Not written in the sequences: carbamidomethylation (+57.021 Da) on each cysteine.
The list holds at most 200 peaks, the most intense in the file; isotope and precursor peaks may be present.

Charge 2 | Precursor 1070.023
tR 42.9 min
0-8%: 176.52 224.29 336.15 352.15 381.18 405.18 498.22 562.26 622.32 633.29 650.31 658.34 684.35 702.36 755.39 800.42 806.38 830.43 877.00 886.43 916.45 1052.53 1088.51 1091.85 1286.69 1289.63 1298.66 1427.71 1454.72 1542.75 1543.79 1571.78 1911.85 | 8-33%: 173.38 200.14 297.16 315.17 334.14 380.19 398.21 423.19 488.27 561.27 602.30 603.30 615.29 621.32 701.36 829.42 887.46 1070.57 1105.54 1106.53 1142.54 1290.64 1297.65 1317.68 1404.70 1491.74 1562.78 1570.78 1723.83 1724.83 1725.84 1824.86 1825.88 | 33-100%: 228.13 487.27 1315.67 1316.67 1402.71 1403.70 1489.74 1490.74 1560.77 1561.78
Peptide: NLSTYASSPIW[Dioxidation]SVVDGPWK
Probability: 0.90
Mods: dioxidation on W11 | Calculated monoisotopic mass: 2138.0320 Da | Share of listed intensity explained: 80% | Bonds covered: 13 of 18 | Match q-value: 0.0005 | Observed mass: 2138.031 Da | Stretches of unproven order: N1-L2, P9-I10, G16-K19
Interpreted peaks:
200.14 a2
228.13 b2
297.16 b3-H2O
315.17 b3
336.15 internal TYA
398.21 b4-H2O
405.18 internal W[Dioxidation]SV
423.19 internal STYA
487.27 y4
488.27 y4 isotope
561.27 b5-H2O
562.26 b5-NH3
602.30 y5
622.32 a6
633.29 b6-NH3
650.31 b6
658.34 y11++
701.36 y6
702.36 y6 isotope
800.42 y7
806.38 b8-H2O
887.46 y8
1088.51 y9-NH3
1105.54 y9
1106.53 y9 isotope
1297.65 y11-H2O
1298.66 y11-H2O isotope
1315.67 y11
1316.67 y11 isotope
1317.68 y11 2nd isotope
1402.71 y12
1403.70 y12 isotope
1404.70 y12 2nd isotope
1489.74 y13
1490.74 y13 isotope
1491.74 y13 2nd isotope
1542.75 y14-H2O
1560.77 y14
1561.78 y14 isotope
1562.78 y14 2nd isotope
1723.83 y15
1724.83 y15 isotope
1725.84 y15 2nd isotope
1824.86 y16

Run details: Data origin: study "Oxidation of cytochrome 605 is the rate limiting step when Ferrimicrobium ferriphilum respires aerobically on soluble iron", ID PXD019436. Taxon: Ferrimicrobium acidiphilum DSM 19497. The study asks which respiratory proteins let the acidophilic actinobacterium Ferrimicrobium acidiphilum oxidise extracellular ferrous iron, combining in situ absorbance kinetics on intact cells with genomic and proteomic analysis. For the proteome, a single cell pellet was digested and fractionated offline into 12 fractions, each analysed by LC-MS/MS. Sample conditions: strain: DSM 19497; material: cells. Proteins were proteolysed with trypsin. The instrument in this experiment was Orbitrap Fusion; ions were fragmented by HCD.